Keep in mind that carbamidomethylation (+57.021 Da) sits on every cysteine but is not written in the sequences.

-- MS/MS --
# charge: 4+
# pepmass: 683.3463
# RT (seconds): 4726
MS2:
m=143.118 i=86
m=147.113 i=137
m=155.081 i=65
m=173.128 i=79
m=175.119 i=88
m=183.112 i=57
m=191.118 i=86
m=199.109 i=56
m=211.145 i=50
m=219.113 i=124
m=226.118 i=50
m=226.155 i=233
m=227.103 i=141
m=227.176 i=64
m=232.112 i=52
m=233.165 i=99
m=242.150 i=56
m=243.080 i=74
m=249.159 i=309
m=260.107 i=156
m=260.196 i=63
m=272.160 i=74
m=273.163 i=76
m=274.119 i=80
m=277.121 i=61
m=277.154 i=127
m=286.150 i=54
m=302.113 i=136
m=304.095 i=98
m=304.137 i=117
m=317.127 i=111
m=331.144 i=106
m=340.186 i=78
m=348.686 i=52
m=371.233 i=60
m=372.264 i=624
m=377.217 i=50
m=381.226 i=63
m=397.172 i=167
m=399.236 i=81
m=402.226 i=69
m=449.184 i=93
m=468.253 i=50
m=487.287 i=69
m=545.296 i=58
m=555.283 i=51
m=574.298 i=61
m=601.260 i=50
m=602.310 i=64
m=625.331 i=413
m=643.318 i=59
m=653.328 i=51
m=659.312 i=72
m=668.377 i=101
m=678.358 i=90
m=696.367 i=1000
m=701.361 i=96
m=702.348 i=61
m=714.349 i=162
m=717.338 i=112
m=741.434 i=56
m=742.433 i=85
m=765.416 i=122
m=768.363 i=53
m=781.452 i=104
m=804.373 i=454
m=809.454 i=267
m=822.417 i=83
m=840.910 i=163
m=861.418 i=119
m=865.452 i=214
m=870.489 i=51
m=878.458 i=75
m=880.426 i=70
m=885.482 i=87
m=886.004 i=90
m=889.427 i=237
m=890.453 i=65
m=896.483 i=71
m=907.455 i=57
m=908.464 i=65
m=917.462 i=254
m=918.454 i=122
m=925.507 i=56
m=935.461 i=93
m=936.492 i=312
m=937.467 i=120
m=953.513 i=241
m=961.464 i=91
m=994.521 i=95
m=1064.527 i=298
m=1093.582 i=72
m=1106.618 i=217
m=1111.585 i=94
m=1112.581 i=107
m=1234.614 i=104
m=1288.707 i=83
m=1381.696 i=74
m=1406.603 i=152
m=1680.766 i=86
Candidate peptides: {"ERIPEALSGPPSDFGLFLSDDDPKK": "99%"}
Mods: none; Monoisotopic mass: 2729.3548 Da; Matched intensity: 55%; Bond coverage: 19 of 24; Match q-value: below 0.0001; From protein: Talin 1 (TLN1, A0AAA9RW41); Protein's organism: Bos taurus; Neutral mass: 2729.356 Da; Residues whose order the peaks leave open: E1-R2, P4-E5, S12-D13, G15-L16, P23-K24
Marked peaks:
ion	m/z
y(1)	147.113
int. GP	155.081
b(3)-18^2	191.118
int. PE-28	199.109
int. IP	211.145
int. PK	226.155
int. PE	227.103
int. ALS	272.160
b(2)	286.150
int. IPE	340.186
b(6)^2	348.686
a(3)	371.233
y(3)	372.264
b(3)-18	381.226
int. PPSD	397.172
b(3)	399.236
b(9)-18^2	468.253
y(4)	487.287
b(11)^2	574.298
int. PPSDFG	601.260
y(5)	602.310
b(5)	625.331
b(6)-18	678.358
b(6)	696.367
y(6)	717.338
a(7)	781.452
y(7)	804.373
b(7)	809.454
y(15)^2	840.910
b(8)-18	878.458
y(16)-18^2	880.426
y(16)^2	889.427
b(8)	896.483
b(17)^2	907.455
y(8)	917.462
a(9)	925.507
b(9)-17	936.492
b(9)	953.513
y(18)^2	961.464
y(9)	1064.527
y(11)	1234.614
y(12)	1381.696

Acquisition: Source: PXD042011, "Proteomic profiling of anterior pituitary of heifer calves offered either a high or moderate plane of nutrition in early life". organism=Bos taurus. Conditions of this sample: material: anterior pituitary; time: 21 weeks of age. Peptides were produced with trypsin as the protease. Spectra from Q Exactive HF, fragmentation method HCD.